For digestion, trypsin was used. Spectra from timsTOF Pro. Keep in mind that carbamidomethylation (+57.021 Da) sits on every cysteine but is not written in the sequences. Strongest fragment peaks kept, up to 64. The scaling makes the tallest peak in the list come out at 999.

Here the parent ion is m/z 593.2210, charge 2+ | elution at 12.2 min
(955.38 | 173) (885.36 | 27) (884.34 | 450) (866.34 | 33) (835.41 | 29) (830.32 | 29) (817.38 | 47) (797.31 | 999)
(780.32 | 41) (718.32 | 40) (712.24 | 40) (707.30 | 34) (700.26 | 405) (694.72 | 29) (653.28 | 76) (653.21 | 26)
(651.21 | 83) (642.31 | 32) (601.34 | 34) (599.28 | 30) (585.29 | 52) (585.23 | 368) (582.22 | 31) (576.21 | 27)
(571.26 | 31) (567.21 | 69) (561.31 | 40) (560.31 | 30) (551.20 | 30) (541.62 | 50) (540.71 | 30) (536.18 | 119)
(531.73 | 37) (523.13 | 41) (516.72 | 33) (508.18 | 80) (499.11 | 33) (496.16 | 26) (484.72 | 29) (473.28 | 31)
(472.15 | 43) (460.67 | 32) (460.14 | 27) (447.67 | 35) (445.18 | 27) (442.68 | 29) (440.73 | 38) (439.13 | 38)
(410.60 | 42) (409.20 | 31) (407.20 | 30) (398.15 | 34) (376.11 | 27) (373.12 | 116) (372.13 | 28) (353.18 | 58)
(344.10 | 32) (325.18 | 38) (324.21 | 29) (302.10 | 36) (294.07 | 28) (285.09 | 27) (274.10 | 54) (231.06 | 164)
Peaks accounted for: 231.06 b2, 274.10 a3, 302.10 b3, 373.12 internal-PDC, 439.13 internal-DCY, 442.68 y7++, 567.21 y4-H2O, 585.23 y4, 651.21 internal-PDCYD, 700.26 y5, 797.31 y6, 866.34 y7-H2O, 884.34 y7, 955.38 y8
Leading candidate: DDASPDCYDK, 0.99
Explained intensity: 62%
Backbone bonds with an ion: 5 of 9
Precursor neutral mass: 1184.427 Da
Stretches of unproven order: C7-K10